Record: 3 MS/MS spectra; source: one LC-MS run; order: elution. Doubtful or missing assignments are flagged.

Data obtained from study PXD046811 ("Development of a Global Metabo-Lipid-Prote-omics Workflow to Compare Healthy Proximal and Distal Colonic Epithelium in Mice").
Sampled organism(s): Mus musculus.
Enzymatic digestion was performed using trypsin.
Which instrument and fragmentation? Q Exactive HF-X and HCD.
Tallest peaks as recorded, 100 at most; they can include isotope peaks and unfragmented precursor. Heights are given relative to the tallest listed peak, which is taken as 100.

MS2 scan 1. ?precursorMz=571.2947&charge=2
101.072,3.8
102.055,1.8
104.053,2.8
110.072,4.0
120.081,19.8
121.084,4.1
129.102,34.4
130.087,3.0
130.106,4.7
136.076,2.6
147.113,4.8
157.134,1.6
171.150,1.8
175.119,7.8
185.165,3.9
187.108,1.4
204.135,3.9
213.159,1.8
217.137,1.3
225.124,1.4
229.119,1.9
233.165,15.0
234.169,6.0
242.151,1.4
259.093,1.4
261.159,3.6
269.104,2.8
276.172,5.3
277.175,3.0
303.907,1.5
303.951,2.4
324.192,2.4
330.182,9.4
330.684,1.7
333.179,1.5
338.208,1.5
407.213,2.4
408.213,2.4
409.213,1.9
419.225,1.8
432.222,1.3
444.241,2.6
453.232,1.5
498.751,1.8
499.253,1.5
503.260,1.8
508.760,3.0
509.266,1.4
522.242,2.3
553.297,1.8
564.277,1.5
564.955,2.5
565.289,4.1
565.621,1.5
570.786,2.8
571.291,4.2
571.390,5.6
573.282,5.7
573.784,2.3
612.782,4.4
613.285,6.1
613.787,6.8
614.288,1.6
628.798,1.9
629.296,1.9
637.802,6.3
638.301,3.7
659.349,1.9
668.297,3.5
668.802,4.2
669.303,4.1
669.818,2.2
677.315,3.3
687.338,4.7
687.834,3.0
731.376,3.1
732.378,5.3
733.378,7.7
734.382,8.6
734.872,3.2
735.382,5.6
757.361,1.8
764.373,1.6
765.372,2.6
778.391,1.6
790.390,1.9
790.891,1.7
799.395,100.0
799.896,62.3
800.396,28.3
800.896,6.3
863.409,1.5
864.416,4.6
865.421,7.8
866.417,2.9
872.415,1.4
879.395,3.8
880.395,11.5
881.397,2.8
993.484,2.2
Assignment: unassigned

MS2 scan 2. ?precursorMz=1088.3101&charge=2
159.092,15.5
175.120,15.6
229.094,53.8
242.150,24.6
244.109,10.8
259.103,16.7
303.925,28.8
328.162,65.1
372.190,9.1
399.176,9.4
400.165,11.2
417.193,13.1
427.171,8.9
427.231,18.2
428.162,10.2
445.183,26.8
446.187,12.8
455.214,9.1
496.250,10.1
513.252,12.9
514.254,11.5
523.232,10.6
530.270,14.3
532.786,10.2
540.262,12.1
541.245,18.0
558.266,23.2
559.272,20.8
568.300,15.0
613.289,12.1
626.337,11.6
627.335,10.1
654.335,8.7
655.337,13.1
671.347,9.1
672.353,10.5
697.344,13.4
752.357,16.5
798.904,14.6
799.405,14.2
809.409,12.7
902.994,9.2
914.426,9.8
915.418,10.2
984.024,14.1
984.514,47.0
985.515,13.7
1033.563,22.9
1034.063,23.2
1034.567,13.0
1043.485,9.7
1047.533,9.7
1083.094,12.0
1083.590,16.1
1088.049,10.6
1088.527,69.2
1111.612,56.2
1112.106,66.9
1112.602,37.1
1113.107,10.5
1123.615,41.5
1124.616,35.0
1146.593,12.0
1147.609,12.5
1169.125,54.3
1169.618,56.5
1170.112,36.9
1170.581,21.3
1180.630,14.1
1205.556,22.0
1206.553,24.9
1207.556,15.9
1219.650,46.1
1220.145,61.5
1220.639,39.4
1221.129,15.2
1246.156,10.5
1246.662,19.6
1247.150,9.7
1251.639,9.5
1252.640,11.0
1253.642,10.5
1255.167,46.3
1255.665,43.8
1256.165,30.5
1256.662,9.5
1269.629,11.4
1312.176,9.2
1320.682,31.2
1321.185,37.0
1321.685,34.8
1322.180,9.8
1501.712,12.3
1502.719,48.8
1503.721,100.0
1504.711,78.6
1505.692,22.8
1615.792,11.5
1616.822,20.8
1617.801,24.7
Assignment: no reliable match

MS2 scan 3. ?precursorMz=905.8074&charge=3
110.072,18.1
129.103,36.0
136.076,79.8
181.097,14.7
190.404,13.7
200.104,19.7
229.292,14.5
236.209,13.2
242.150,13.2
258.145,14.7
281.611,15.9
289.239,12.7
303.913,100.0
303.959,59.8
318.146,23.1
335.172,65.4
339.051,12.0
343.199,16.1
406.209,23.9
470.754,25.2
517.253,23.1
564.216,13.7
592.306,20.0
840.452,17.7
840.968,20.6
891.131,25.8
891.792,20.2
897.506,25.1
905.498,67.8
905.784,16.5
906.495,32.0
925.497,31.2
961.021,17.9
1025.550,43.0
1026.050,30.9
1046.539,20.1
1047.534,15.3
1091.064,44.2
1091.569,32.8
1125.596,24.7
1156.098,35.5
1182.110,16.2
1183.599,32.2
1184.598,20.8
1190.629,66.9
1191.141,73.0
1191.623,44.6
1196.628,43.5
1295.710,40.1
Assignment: none found